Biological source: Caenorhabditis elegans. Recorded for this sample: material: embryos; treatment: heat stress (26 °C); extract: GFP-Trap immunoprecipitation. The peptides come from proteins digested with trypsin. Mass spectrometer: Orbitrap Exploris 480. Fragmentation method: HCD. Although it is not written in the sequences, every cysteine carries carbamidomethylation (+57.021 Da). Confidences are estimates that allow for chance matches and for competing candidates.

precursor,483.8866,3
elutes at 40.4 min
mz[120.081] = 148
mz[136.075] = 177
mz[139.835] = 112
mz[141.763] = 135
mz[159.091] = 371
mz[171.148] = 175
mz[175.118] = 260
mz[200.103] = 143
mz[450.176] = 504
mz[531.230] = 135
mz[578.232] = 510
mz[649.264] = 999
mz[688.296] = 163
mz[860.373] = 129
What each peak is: {"159.091": "W immonium", "175.118": "y1", "200.103": "int. AQ", "450.176": "y3", "578.232": "y4", "649.264": "y5", "688.296": "b6"}
Assignment: WDIDTGLAQCDR 90%
Elemental formula: C60H92N18O22S
Mass error: +1.8 ppm
Bonds covered: 5 of 11
Protein match: 26S proteasome non-ATPase regulatory subunit 2 (rpn-1, Q9GZH5)
Position in protein: 408-419
Organism: Caenorhabditis elegans
Measured neutral mass: 1448.638 Da